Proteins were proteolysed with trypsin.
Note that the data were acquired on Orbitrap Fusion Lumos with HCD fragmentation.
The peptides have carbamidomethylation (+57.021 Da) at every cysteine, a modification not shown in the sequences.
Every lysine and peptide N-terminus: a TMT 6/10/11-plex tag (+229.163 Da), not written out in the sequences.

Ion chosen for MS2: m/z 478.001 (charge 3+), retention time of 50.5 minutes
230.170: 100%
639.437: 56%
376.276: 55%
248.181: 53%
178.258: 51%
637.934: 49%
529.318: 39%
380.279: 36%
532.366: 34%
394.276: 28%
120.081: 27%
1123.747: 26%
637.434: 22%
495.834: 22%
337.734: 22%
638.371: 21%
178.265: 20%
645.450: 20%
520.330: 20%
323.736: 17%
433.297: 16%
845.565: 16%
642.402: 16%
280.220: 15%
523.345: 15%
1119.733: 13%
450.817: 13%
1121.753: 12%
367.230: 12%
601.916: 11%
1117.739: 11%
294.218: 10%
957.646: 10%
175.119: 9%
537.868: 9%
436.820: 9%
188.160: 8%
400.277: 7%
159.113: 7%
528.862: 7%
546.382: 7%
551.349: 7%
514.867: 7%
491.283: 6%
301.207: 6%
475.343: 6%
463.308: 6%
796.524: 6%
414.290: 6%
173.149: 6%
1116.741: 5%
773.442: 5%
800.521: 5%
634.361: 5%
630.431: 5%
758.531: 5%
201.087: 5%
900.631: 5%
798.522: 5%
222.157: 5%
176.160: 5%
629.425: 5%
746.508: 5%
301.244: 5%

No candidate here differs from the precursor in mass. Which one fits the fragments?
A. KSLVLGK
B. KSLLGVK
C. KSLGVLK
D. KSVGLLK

B, KSLLGVK. Number of matched b and y ions: 10 for A, 13 for B, 8 for C and 6 for D.

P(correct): 0.99
Peak labels: 230.17: whole tag; 376.28: y1; 532.37: y3; 394.28: b3^2+; 337.73: b2^2+; 645.45: y4; 845.57: y6; 450.82: b4^2+; 294.22: b1^2+; 957.65: b5; 528.86: b6^2+; 475.34: y2; 758.53: y5; 900.63: b4